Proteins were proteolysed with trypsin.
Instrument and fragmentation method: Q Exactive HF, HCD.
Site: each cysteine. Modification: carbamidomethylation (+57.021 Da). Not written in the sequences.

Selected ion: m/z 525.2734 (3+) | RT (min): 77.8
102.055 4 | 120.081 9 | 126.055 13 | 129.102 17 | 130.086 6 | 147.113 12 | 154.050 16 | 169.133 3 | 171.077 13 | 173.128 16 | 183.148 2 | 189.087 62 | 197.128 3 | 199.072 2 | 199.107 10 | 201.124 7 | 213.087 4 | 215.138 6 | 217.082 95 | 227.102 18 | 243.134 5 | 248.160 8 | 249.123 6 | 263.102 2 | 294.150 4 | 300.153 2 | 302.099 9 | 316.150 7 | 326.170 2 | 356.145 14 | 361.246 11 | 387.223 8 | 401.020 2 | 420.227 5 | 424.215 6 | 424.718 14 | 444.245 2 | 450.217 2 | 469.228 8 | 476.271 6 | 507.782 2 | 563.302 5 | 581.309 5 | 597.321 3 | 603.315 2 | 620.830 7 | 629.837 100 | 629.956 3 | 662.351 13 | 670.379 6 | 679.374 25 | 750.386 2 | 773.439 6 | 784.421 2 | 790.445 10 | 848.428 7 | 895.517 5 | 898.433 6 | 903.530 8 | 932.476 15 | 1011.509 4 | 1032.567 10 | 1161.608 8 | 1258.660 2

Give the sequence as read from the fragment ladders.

For precursor m/z 525.2734 and charge 3+: neutral mass 1572.798 Da.

Stepping through the y ions from the C-terminus, beginning from water plus a proton (19.018):
y1 147.113: +128.095 = K
y2 248.160: +101.047 = T
y3 361.246: +113.086 = L/I
y4 476.271: +115.025 = D
y5 662.351: +186.080 = W
y6 790.445: +128.094 = K
y7 903.530: +113.085 = L/I
y8 1032.567: +129.037 = E
y9 1161.608: +129.041 = E
y10 1258.660: +97.052 = P
The gap from the last y ion to the whole peptide (MH+) is 315.15, which corresponds to an unread stretch

The b ladder begins at 1.007 (a proton) and is read from the N-terminus:
b2 217.082: +216.075 = a gap consistent with D + T, or E + S
b3 316.150: +99.068 = V

What the steps support is <216.075>VPEELKWDLTK; they leave the rest open. L stands for leucine or isoleucine, which have the same mass.

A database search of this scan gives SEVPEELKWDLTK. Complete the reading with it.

- SE: calculated 216.075, observed 216.075
Calculated mass 1572.804 Da; observed 1572.798 Da.

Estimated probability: 0.99
Peaks accounted for: 102.055: Imm-E, 129.102: y1-H2O, 130.086: y1-NH3, 147.113: y1, 169.133: internal-VP-CO, 189.087: a2, 197.128: internal-VP, 199.072: b2-H2O, 199.107: internal-PE-CO, 215.138: internal-LT, 217.082: b2, 227.102: internal-PE, 243.134: internal-EL, 248.160: y2, 316.150: b3, 326.170: internal-EVP, 356.145: internal-PEE, 361.246: y3, 420.227: y10^3, 469.228: internal-PEEL, 476.271: y4, 507.782: y8-H2O^2, 581.309: y9^2, 597.321: internal-PEELK, 620.830: y10-H2O^2, 629.837: y10^2, 662.351: y5, 679.374: y11^2, 790.445: y6, 903.530: y7, 1032.567: y8, 1161.608: y9, 1258.660: y10